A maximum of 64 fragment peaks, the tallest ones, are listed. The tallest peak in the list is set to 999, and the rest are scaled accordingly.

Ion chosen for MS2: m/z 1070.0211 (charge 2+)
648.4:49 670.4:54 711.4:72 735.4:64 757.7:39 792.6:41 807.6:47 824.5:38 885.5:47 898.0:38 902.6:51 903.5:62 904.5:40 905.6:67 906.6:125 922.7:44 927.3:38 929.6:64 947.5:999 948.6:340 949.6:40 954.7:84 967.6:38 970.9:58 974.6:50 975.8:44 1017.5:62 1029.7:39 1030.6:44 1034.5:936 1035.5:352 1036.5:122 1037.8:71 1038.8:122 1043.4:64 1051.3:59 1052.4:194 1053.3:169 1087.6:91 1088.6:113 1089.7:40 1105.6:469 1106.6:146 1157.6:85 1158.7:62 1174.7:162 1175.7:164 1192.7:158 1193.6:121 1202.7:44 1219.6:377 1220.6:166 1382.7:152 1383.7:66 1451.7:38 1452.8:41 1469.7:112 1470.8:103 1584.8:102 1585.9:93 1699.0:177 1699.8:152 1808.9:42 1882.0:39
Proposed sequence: LTIINDSYNASPDSMDAALK (0.99)
Error: +3.5 ppm | Share of listed intensity explained: 71% | Protein match: UDP-N-acetylmuramoyl-tripeptide--D-alanyl-D-alanine ligase (murF, Q182Y9) | Protein positions: 331-350 | Observed mass: 2138.028 Da | Order not shown by the fragments: L1-I3, A10-S11, P12-D13, M15-A17, A18-K20
Fragment annotation: 947.5 is y9; 1034.5 is y10 or b9; 1105.6 is y11; 1219.6 is y12; 948.6 is y9 isotope; 1699.0 is y16; 1220.6 is y12 isotope; 1175.7 is b11-NH3; 1174.7 is b11-H2O; 1192.7 is b11; 1699.8 is y16 isotope; 1382.7 is y13; 1106.6 is y11 isotope; 906.6 is y17++; 1193.6 is b11 isotope; 1088.6 is b10-NH3; 1469.7 is y14; 1470.8 is y14 isotope; 1584.8 is y15; 1585.9 is y15 isotope; 1087.6 is b10-H2O or y11-H2O; 1383.7 is y13 isotope; 735.4 is y7; 929.6 is y9-H2O; 903.5 is b8-NH3; 670.4 is b6; 902.6 is b8-H2O; 648.4 is y6; 1808.9 is b17; 904.5 is b8-NH3 isotope; 1089.7 is b10-NH3 isotope; 1451.7 is y14-H2O

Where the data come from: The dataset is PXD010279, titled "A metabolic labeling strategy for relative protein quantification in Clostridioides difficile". The sample under study is from Clostridioides difficile 630. Conditions of this sample: strain: 630Δerm; material: cells; extract: cytosolic protein fraction; medium: brain heart infusion (BHI) complex medium; time: late exponential phase; internal standard: 15N-labelled cells grown on 15N-CDCM. The proteins were cleaved with trypsin. Recorded with CID fragmentation (instrument: LTQ Orbitrap Velos). Low-resolution MS/MS; allow 0.5 m/z on fragment masses.